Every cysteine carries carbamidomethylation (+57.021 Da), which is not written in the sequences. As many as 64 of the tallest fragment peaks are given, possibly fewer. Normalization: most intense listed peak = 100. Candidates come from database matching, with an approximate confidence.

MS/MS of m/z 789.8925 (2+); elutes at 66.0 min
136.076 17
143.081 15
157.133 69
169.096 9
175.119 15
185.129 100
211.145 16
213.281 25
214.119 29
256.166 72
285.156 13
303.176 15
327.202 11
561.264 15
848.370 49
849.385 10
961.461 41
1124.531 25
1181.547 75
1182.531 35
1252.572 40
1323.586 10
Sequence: ALAAAGYLTADEEQR (0.99)
PTMs: none
Precursor mass error: +1.2 ppm
Backbone bonds with an ion: 10 of 14
Assigned peaks: 136.076: immonium Y, 143.081: int(AA), 157.133: a2, 175.119: y1, 185.129: b2, 214.119: int(AAA), 256.166: b3, 303.176: y2, 327.202: b4, 561.264: y4, 848.370: y7, 961.461: y8, 1124.531: y9, 1181.547: y10, 1252.572: y11

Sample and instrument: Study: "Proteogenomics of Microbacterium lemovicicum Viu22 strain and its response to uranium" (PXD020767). This sample is of Microbacterium sp. LEw-1055 origin. The enzyme used for digestion was trypsin. Which instrument? Q Exactive HF.